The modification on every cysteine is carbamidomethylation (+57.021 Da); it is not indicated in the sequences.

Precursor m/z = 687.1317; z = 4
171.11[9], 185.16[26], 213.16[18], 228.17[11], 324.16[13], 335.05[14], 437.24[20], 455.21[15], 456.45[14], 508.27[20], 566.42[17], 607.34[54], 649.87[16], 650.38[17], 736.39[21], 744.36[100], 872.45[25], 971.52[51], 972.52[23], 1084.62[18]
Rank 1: VLPPEIAVKEQENTIIVKPQEQSR
Certainty: very likely
Elemental formula: C121H205N33O39; Precursor mass error: -3.5 ppm; Cleavages seen: 7 of 23; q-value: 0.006; Measured neutral mass: 2744.498 Da; Residues the ladder does not order: V1-L2, P3-N13, T14-I15, Q20-R24
Peak identities: 324.16 is y(5)²⁺ | 744.36 is y(6) | 872.45 is y(7) | 971.52 is y(8) | 1084.62 is y(9) | 649.87 is y(11)²⁺ | 213.16 is b(2) | 185.16 is a(2) | 171.11 is internal-AV | 228.17 is internal-VK | 437.24 is internal-LPPE | 508.27 is internal-PPEIA | 607.34 is internal-PPEIAV | 650.38 is y(11)²⁺+i

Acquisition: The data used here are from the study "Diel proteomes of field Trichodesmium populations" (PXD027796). The sample: organism: Trichodesmium; material: colonies of mixed morphology; setting: open ocean surface, subtropical Atlantic; extract: SDS protein extract, tryptic digest. The protease here was trypsin. Data acquired on Q Exactive HF.